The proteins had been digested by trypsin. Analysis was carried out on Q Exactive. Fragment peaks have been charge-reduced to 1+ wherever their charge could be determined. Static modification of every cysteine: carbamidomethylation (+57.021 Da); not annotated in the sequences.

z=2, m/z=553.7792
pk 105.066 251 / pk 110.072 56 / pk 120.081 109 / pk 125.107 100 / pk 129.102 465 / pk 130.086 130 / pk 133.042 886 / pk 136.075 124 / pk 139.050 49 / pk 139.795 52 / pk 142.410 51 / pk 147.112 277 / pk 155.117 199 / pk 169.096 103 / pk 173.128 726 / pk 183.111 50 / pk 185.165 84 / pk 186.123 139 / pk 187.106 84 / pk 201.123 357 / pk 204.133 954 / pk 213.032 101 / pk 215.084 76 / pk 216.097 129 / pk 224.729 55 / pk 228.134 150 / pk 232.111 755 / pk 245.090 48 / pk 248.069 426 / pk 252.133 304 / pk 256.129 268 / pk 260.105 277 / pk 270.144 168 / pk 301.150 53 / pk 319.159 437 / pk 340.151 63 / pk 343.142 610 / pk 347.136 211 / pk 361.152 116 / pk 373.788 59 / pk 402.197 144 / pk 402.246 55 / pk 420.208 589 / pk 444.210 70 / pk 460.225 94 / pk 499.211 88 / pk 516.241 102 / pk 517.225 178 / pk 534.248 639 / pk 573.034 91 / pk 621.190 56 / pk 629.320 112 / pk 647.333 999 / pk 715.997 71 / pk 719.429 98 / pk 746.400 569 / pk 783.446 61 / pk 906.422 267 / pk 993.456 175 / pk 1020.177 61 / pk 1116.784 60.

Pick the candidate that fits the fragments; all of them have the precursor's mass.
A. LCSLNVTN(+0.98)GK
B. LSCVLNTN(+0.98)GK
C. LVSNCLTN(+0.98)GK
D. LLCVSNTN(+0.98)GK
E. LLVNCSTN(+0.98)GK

B
Counting the matched b and y ions gives 7 for A, 12 for B, 5 for C, 6 for D and 5 for E.

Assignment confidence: confident, 99%
Peaks accounted for: 147.112 is y(1); 204.133 is y(2); 319.159 is y(3); 420.208 is y(4); 534.248 is y(5); 647.333 is y(6); 746.400 is y(7); 906.422 is y(8); 993.456 is y(9); 201.123 is b(2); 361.152 is b(3); 460.225 is b(4); 129.102 is y(1)-H2O; 130.086 is y(1)-NH3; 186.123 is y(2)-H2O; 187.106 is y(2)-NH3; 301.150 is y(3)-H2O; 402.197 is y(4)-H2O; 516.241 is y(5)-H2O; 517.225 is y(5)-NH3; 629.320 is y(6)-H2O; 183.111 is b(2)-H2O; 343.142 is b(3)-H2O; 173.128 is a(2); 216.097 is int. NT; 228.134 is int. LN; 232.111 is int. CV-CO; 248.069 is int. SC; 260.105 is int. CV; 347.136 is int. SCV; 444.210 is int. LNTN(+0.98); 133.042 is Imm-C(cam)